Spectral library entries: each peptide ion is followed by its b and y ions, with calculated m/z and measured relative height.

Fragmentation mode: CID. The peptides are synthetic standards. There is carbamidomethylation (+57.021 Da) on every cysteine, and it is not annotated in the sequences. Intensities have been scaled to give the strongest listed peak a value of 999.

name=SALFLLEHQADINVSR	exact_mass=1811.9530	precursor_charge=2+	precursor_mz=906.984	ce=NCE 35
peak_mz I label
262.151 12 y(2)
272.160 23 b(3)
361.219 17 y(3)
419.229 65 b(4)
456.253 4 b(8)++
475.262 135 y(4)
520.268 62 y(9)++
520.282 62 b(9)++
532.313 88 b(5)
584.789 14 y(10)++
588.346 643 y(5)
613.314 11 b(11)++
641.331 103 y(11)++
645.397 64 b(6)
697.873 140 y(12)++
703.373 174 y(6)
771.407 191 y(13)++
774.410 430 y(7)
774.440 430 b(7)
776.412 31 b(14)++
819.928 11 b(15)++
863.468 107 y(15)++
902.469 8 y(8)
911.499 28 b(8)
1039.528 999 y(9)
1039.557 999 b(9)
1110.594 113 b(10)
1168.571 603 y(10)
1225.621 478 b(11)
1281.655 349 y(11)
1338.705 124 b(12)
1394.739 113 y(12)
1452.748 41 b(13)
1541.807 19 y(13)
1551.817 94 b(14)
1638.849 29 b(15)

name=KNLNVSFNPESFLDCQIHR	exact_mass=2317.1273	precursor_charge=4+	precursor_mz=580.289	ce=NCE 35
peak_mz I label
175.119 7 y(1)
185.112 7 y(4)+++
213.135 9 y(3)++
235.640 11 b(4)++
243.145 14 b(2)
277.164 5 y(4)++
285.174 20 b(5)++
312.178 9 y(2)
314.492 8 y(7)+++
328.690 90 b(6)++
356.229 17 b(3)
357.179 24 y(5)++
363.515 3 y(8)+++
392.526 17 y(9)+++
402.224 32 b(7)++
414.693 29 y(6)++
425.262 11 y(3)
435.540 5 y(10)+++
459.246 190 b(8)++
467.891 436 y(11)+++
470.272 66 b(4)
471.235 53 y(7)++
505.905 174 y(12)+++
544.769 42 y(8)++
553.320 29 y(4)
554.928 164 y(13)+++
569.341 237 b(5)
572.293 150 b(10)++
588.285 51 y(9)++
615.809 6 b(11)++
652.806 28 y(10)++
656.373 136 b(6)
689.344 18 b(12)++
692.670 30 y(17)+++
701.333 999 y(11)++
715.346 10 b(18)+++
730.685 11 y(18)+++
758.354 373 y(12)++
803.399 96 b(14)++
803.441 96 b(7)
828.378 12 y(6)
831.888 310 y(13)++
875.404 118 y(14)++
883.414 7 b(15)++
917.484 81 b(8)
941.462 4 y(7)
947.444 3 b(16)++
981.960 6 y(16)++
1003.986 4 b(17)++
1014.537 13 b(9)
1072.515 1 b(18)++
1175.563 1 y(9)

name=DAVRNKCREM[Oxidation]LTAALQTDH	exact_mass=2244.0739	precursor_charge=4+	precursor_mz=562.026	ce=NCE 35
peak_mz I label
156.077 1 y(1)
186.579 7 y(3)++
187.071 40 b(2)
221.624 6 b(4)++
250.609 23 y(4)++
271.104 29 y(2)
278.646 6 b(5)++
282.141 10 b(7)+++
286.140 25 b(3)
307.151 74 y(5)++
334.175 20 b(8)+++
342.669 40 y(6)++
342.693 40 b(6)++
372.151 162 y(3)
377.189 14 b(9)+++
378.188 35 y(7)++
422.708 18 b(7)++
426.201 39 b(10)+++
428.712 35 y(8)++
442.241 39 b(4)
467.898 55 y(12)+++
485.254 73 y(9)++
497.578 230 b(12)+++
500.210 477 y(4)
521.257 342 b(13)+++
544.936 541 b(14)+++
556.284 1 b(5)
558.771 1 y(10)++
563.940 4 y(14)+++
565.280 14 b(9)++
582.631 230 b(15)+++
613.294 297 y(5)
623.293 38 y(11)++
638.798 59 b(10)++
659.000 66 b(17)+++
684.331 224 y(6)
684.379 224 b(6)
687.011 112 y(17)+++
695.340 97 b(11)++
697.342 159 b(18)+++
701.343 37 y(12)++
710.690 77 y(18)+++
745.864 87 b(12)++
755.368 201 y(7)
781.359 410 y(13)++
781.382 410 b(13)++
816.901 999 b(14)++
844.409 16 b(7)
845.406 18 y(14)++
856.416 28 y(8)
873.443 198 b(15)++
902.427 8 y(15)++
937.472 18 b(16)++
969.500 48 y(9)
980.478 1 y(16)++
987.996 4 b(17)++
1000.510 1 b(8)
1045.510 2 b(18)++
1065.531 1 y(18)++
1116.535 1 y(10)
1129.553 1 b(9)
1245.578 1 y(11)
1276.589 1 b(10)
1401.679 1 y(12)

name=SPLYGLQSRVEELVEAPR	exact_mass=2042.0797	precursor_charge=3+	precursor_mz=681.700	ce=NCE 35
peak_mz I label
236.629 1 y(4)++
272.172 57 y(2)
286.164 4 y(5)++
298.176 87 b(3)
342.706 18 y(6)++
343.209 158 y(3)
407.227 17 y(7)++
461.239 117 b(4)
472.251 426 y(4)
501.772 111 b(9)++
518.261 31 b(5)
521.282 19 y(9)++
551.306 138 b(10)++
571.320 324 y(5)
599.333 111 y(10)++
615.828 184 b(11)++
631.345 96 b(6)
642.849 148 y(11)++
706.878 125 y(12)++
736.891 266 b(13)++
759.404 46 b(7)
763.420 216 y(13)++
786.425 362 b(14)++
791.931 999 y(14)++
813.446 161 y(7)
846.436 20 b(8)
850.946 127 b(15)++
873.463 818 y(15)++
934.991 53 b(17)++
942.489 102 y(8)
978.531 19 y(17)++
1002.537 22 b(9)
1041.557 53 y(9)
1101.605 29 b(10)
1197.659 4 y(10)
1230.648 17 b(11)
1284.691 3 y(11)
1359.690 17 b(12)
1472.774 7 b(13)

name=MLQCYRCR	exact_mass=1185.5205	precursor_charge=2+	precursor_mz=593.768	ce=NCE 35
peak_mz I label
175.119 306 y(1)
245.132 459 b(2)
327.661 67 y(4)++
335.150 999 y(2)
373.190 561 b(3)
407.676 341 y(5)++
426.696 19 b(6)++
471.705 671 y(6)++
491.251 183 y(3)
506.712 211 b(7)++
528.247 770 y(7)++
533.221 284 b(4)
654.314 316 y(4)
696.284 135 b(5)
814.345 274 y(5)
852.385 685 b(6)
942.403 148 y(6)
1012.416 776 b(7)
1055.487 56 y(7)

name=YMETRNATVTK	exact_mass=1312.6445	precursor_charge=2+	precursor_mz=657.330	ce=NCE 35
peak_mz I label
248.160 279 y(2)
260.160 4 y(5)++
295.111 47 b(2)
341.155 2 b(5)++
347.229 77 y(3)
395.233 14 y(7)++
398.176 10 b(6)++
424.154 29 b(3)
433.695 17 b(7)++
445.756 233 y(8)++
448.277 57 y(4)
484.219 18 b(8)++
510.278 195 y(9)++
519.314 82 y(5)
525.201 97 b(4)
533.753 43 b(9)++
575.798 156 y(10)++
584.277 123 b(10)++
633.357 121 y(6)
681.302 91 b(5)
789.458 37 y(7)
795.345 62 b(6)
866.383 163 b(7)
890.505 121 y(8)
967.430 302 b(8)
1019.548 178 y(9)
1066.499 999 b(9)
1150.589 51 y(10)
1167.546 478 b(10)

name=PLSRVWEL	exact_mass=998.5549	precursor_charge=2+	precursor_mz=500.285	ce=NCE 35
peak_mz I label
211.144 104 b(2)
227.642 4 b(4)++
261.145 28 y(2)
277.176 1 b(5)++
298.176 14 b(3)
370.216 79 b(6)++
395.216 1 y(6)++
434.737 999 b(7)++
447.224 54 y(3)
451.758 3 y(7)++
454.277 54 b(4)
546.292 13 y(4)
553.346 126 b(5)
702.393 25 y(5)
739.425 291 b(6)
789.425 497 y(6)
868.468 211 b(7)
902.509 83 y(7)

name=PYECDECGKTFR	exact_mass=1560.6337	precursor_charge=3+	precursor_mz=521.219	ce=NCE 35
peak_mz I label
175.119 10 y(1)
212.121 2 y(3)++
261.123 97 b(2)
276.169 4 y(4)++
304.679 12 y(5)++
322.187 18 y(2)
384.695 130 y(6)++
390.166 54 b(3)
423.235 89 y(3)
449.216 219 y(7)++
506.729 48 y(8)++
550.197 19 b(4)
551.330 17 y(4)
570.210 1 b(9)++
586.745 301 y(9)++
608.352 52 y(5)
620.734 7 b(10)++
651.266 999 y(10)++
665.224 143 b(5)
694.268 3 b(11)++
732.798 835 y(11)++
768.382 26 y(6)
794.266 27 b(6)
897.425 16 y(7)
954.297 5 b(7)
1011.318 3 b(8)
1012.452 15 y(8)
1139.413 1 b(9)
1172.482 5 y(9)
1301.525 1 y(10)

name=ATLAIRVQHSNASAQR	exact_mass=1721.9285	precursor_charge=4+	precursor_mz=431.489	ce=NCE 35
peak_mz I label
152.092 1 y(2)++
173.092 275 b(2)
175.119 19 y(1)
187.611 13 y(3)++
231.127 22 y(4)++
266.646 8 y(5)++
286.176 15 b(3)
303.178 41 y(2)
313.703 10 b(6)++
323.667 9 y(6)++
330.866 8 b(9)+++
357.213 44 b(4)
359.877 15 b(10)+++
366.520 3 y(10)+++
367.183 55 y(7)++
374.215 110 y(3)
397.891 40 b(11)+++
418.553 92 y(11)+++
421.570 16 b(12)+++
435.712 22 y(8)++
450.581 84 b(13)+++
461.247 115 y(4)
470.297 6 b(5)
474.260 87 b(14)+++
495.796 19 b(9)++
499.742 23 y(9)++
516.946 81 b(15)+++
532.284 73 y(5)
539.312 17 b(10)++
549.276 194 y(10)++
551.304 999 y(15)+++
596.333 48 b(11)++
626.398 6 b(6)
627.327 8 y(11)++
631.852 50 b(12)++
646.327 31 y(6)
675.368 10 b(13)++
683.869 8 y(12)++
710.886 6 b(14)++
719.387 26 y(13)++
725.467 2 b(7)
733.359 17 y(7)
775.929 1 y(14)++
826.453 1 y(15)++
853.525 1 b(8)
870.418 1 y(8)